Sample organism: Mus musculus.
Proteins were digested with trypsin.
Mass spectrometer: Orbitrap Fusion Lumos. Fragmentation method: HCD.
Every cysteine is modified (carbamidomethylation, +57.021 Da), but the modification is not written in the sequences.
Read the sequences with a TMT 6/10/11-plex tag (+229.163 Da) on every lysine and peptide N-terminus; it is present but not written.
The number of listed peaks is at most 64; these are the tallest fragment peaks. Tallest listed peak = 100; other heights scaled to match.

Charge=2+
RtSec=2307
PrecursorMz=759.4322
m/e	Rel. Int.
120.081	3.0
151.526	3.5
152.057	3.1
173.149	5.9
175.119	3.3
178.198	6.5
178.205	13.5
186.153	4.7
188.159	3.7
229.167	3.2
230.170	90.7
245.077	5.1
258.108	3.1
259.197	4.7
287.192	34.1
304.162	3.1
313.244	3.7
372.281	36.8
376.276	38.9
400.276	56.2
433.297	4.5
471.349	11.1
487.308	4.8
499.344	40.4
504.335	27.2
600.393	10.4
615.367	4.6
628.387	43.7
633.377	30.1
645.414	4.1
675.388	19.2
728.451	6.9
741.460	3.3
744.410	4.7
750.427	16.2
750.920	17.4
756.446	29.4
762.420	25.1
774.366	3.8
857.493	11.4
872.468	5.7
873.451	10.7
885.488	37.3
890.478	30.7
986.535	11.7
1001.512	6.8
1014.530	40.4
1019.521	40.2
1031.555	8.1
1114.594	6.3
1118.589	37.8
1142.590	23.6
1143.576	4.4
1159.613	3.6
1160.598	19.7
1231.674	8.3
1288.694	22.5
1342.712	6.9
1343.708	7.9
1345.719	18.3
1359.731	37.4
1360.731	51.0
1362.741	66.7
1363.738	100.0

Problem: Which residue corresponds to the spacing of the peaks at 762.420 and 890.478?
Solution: The gap equals 128.058 and corresponds to glutamine (Q), which has a residue mass of 128.059.

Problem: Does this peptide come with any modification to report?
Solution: No, nothing to report.

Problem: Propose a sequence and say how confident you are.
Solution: GIVEQEEQK, 0.99

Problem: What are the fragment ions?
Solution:
  376.276 y(1)
  504.335 y(2)
  633.377 y(3)
  762.420 y(4)
  890.478 y(5)
  1019.521 y(6)
  1118.589 y(7)
  1231.674 y(8)
  287.192 b(1)
  400.276 b(2)
  499.344 b(3)
  628.387 b(4)
  756.446 b(5)
  885.488 b(6)
  1014.530 b(7)
  1142.590 b(8)
  487.308 y(2)-NH3
  615.367 y(3)-H2O
  744.410 y(4)-H2O
  872.468 y(5)-H2O
  873.451 y(5)-NH3
  1001.512 y(6)-H2O
  259.197 a(1)
  372.281 a(2)
  471.349 a(3)
  600.393 a(4)
  728.451 a(5)
  857.493 a(6)
  986.535 a(7)
  1114.594 a(8)
  750.427 precursor-H2O(2+)
  750.920 precursor-NH3(2+)
  258.108 int(EQ)
  230.170 cleaved tag

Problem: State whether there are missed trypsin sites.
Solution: No, none.

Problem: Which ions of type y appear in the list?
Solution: y1, y2, y3, y4, y5, y6, y7 and y8.